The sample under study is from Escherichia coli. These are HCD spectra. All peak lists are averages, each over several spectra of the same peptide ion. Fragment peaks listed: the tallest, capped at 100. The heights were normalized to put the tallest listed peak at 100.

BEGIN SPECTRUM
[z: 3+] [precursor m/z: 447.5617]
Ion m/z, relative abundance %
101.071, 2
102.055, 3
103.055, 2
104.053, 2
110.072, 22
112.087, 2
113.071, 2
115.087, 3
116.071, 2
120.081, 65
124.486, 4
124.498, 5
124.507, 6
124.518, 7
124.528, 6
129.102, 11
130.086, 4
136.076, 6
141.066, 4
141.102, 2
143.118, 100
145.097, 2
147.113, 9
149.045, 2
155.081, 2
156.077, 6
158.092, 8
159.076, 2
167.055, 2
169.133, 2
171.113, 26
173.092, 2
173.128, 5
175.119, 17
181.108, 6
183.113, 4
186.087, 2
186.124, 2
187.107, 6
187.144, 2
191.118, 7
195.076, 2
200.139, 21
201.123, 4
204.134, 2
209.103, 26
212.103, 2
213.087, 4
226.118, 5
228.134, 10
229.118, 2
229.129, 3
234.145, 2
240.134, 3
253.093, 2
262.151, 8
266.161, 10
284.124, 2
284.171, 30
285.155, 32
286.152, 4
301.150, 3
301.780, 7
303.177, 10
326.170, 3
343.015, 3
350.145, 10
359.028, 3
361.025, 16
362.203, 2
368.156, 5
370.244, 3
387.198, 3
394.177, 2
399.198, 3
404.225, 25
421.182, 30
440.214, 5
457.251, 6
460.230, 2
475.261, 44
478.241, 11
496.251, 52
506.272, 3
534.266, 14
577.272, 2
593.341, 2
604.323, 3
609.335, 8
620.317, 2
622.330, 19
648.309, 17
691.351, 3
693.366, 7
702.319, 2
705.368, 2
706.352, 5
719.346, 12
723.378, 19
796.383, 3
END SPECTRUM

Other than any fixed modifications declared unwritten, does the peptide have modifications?
No modifications to list.

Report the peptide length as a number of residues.
Its length is 13 residues.

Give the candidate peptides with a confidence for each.
HAPDINAFATGAR (99%)

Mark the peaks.
- Imm-F, 120.08
- y5, 475.26
- b4, 421.18
- b2, 209.10
- y4, 404.23
- Imm-H, 110.07
- y6, 622.33
- b6, 648.31
- y1, 175.12
- b5, 534.27
- b7, 719.35
- y3, 303.18
- y1-NH3, 158.09
- y7, 693.37
- a2, 181.11
- y5-H2O, 457.25
- int PDIN, 440.21
- y3-NH3, 286.15
- int ATGA, 301.15
- y4-NH3, 387.20
- a5, 506.27
- int PDI, 326.17
- y2-NH3, 229.13
- y6-H2O, 604.32
- a7, 691.35
- b7-NH3, 702.32
- Imm-R-NH3, 112.09
- a6, 620.32
- int APD, 284.12